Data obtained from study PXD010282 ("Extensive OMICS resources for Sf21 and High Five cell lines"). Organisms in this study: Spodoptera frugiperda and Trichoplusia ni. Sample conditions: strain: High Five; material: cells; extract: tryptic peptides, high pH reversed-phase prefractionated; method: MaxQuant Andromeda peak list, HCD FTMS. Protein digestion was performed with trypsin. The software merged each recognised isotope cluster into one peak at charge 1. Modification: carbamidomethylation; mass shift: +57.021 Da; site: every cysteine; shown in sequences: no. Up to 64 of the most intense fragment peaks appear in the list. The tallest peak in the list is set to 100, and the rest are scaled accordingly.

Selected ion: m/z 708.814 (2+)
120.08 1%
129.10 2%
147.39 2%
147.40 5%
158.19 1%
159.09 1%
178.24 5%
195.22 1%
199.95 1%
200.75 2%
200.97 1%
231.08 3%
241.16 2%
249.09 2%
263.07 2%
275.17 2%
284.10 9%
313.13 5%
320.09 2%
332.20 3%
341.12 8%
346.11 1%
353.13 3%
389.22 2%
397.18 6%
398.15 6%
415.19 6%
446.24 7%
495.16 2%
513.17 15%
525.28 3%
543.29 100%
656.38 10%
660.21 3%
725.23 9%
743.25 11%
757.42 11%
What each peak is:
  543.29 y(6)
  513.17 b(5)
  743.25 b(7)-H2O
  757.42 y(8)
  656.38 y(7)
  284.10 b(2)
  341.12 b(3)
  446.24 y(5)
  397.18 internal PGGGQ
  398.15 b(4)
  313.13 a(3)
  231.08 internal M(ox)T-H2O
  660.21 b(6)
  332.20 y(3)
  389.22 y(4)
  249.09 internal M(ox)T
  275.17 y(2)
  320.09 internal GDM(ox)
  263.07 internal DM(ox)
  129.10 y(1)-H2O
  495.16 b(5)-H2O
  159.09 W immonium
Proposed peptide: WN(-nh3)GGDM(ox)TLPGGGQK (prob. 70%)
Observed mass: 1415.613 Da